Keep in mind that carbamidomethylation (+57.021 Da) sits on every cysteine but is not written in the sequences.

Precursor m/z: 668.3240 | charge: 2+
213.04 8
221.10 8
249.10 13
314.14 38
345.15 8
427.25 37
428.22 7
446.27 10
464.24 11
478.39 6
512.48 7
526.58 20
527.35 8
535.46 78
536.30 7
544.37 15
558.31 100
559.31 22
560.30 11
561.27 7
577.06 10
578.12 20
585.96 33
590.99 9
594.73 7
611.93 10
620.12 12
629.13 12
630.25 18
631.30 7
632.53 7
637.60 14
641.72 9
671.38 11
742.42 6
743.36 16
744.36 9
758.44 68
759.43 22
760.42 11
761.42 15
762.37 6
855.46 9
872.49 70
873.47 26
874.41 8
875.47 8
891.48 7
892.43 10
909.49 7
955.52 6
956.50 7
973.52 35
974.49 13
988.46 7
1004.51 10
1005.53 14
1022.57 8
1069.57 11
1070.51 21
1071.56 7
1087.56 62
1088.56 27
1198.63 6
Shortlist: {"FTNTNSIMITGH": "very strong, 99%"}
Mods: none
Molecular formula: C57H90N16O19S
Intensity explained: 77%
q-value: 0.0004
Protein: Ascorbate-specific PTS system EIIC component (sgaT, Q600R6)
Precursor neutral mass: 1334.633 Da
Order not fixed by the main ion series: G11-H12
Fragment annotation:
213.04 8 [y2]
221.10 8 [a2]
249.10 13 [b2]
314.14 38 [y3]
345.15 8 [b3-H2O]
427.25 37 [y4]
428.22 7 [y4 iso1]
446.27 10 [b4-H2O]
464.24 11 [b4]
478.39 6 [y9-H2O 2+]
512.48 7 [unknown]
526.58 20 [unknown]
527.35 8 [unknown]
535.46 78 [y10-H2O 2+]
536.30 7 [unknown]
544.37 15 [y10 2+]
558.31 100 [y5]
559.31 22 [y5 iso1]
560.30 11 [unknown]
561.27 7 [unknown]
577.06 10 [unknown]
578.12 20 [unknown]
585.96 33 [y11-H2O 2+]
590.99 9 [unknown]
594.73 7 [y11 2+]
611.93 10 [unknown]
620.12 12 [unknown]
629.13 12 [unknown]
630.25 18 [unknown]
631.30 7 [unknown]
632.53 7 [unknown]
637.60 14 [unknown]
641.72 9 [unknown]
671.38 11 [y6]
742.42 6 [unknown]
743.36 16 [unknown]
744.36 9 [unknown]
758.44 68 [y7]
759.43 22 [y7 iso1]
760.42 11 [unknown]
761.42 15 [b7-NH3]
762.37 6 [b7-NH3 iso1]
855.46 9 [y8-NH3]
872.49 70 [y8]
873.47 26 [y8 iso1]
874.41 8 [unknown]
875.47 8 [unknown]
891.48 7 [b8-H2O]
892.43 10 [b8-NH3]
909.49 7 [b8]
955.52 6 [y9-H2O]
956.50 7 [y9-NH3]
973.52 35 [y9]
974.49 13 [y9 iso1]
988.46 7 [unknown]
1004.51 10 [b9-H2O]
1005.53 14 [b9-NH3]
1022.57 8 [b9]
1069.57 11 [y10-H2O]
1070.51 21 [y10-NH3]
1071.56 7 [y10-NH3 iso1]
1087.56 62 [y10]
1088.56 27 [y10 iso1]
1198.63 6 [unknown]

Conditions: The study covers Mesomycoplasma hyopneumoniae 232 and Mycoplasma feriruminatoris. Experimental condition: strain: 232; material: cells; medium: Hayflick medium without glucose with 0.5% sodium pyruvate; time: 48 h growth. Enzyme used for proteolysis: trypsin. Instrument: LTQ Orbitrap Velos, CID. Expect fragment mass errors of up to 0.5 m/z.